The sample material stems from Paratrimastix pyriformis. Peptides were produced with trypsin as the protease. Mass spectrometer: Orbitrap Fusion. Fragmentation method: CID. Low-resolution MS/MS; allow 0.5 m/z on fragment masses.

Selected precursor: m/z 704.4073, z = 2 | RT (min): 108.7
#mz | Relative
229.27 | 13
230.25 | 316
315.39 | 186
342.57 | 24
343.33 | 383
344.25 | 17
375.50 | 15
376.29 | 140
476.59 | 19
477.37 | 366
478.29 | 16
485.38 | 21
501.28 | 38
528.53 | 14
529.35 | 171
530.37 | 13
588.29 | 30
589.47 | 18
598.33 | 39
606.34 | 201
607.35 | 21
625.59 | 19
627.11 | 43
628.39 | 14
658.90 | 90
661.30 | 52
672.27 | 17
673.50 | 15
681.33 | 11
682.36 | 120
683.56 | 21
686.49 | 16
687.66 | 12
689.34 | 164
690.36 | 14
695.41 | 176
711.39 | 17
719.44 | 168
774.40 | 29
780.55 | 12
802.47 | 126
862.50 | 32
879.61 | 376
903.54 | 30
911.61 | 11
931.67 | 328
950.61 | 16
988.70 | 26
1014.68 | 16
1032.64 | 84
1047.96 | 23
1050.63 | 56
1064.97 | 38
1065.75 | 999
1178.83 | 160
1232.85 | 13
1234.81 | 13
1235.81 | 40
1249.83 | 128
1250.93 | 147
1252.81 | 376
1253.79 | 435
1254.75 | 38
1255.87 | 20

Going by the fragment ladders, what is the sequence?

The precursor at m/z 704.4073 with charge 2+ has a neutral mass of 1406.800 Da.

The y series is read from the C-terminus and starts from water plus a proton (19.018):
y1 376.29: +357.27 = K(+229.16)
y2 477.37: +101.08 = T
y3 606.34: +128.97 = E
y4 719.44: +113.10 = L/I
y5 879.61: +160.17 = C(+57.02)
y6 1065.75: +186.14 = W
Gap between the last y ion and the whole peptide (MH+): 342.06 = L/I with the terminal +229.16

b ladder, read from the N-terminal end, beginning with a proton (1.007):
b1 343.33: +342.32 = L/I with the terminal +229.16
b2 529.35: +186.02 = W
b3 689.34: +159.99 = C(+57.02)
b4 802.47: +113.13 = L/I
b5 931.67: +129.20 = E
b6 1032.64: +100.97 = T
Delta mass, final b ion to full peptide (MH+ minus water): 357.16 = K(+229.16)

Spectrum assigned to [TMT6plex]-IWC[Carbamidomethyl]LETK[TMT6plex] (calc. 1406.800 Da). These steps cannot tell L from I.

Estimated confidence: firm, 99%
Fragment annotation: 376.29 -> y1, 477.37 -> y2, 606.34 -> y3, 719.44 -> y4, 879.61 -> y5, 1065.75 -> y6, 343.33 -> b1, 529.35 -> b2, 689.34 -> b3, 802.47 -> b4, 931.67 -> b5, 1032.64 -> b6, 588.29 -> y3-18, 862.50 -> y5-17, 315.39 -> a1, 501.28 -> a2, 661.30 -> a3, 774.40 -> a4, 903.54 -> a5, 695.41 -> parent-18^2, 478.29 -> y2 isotope, 530.37 -> b2 isotope, 607.35 -> y3 isotope, 690.36 -> b3 isotope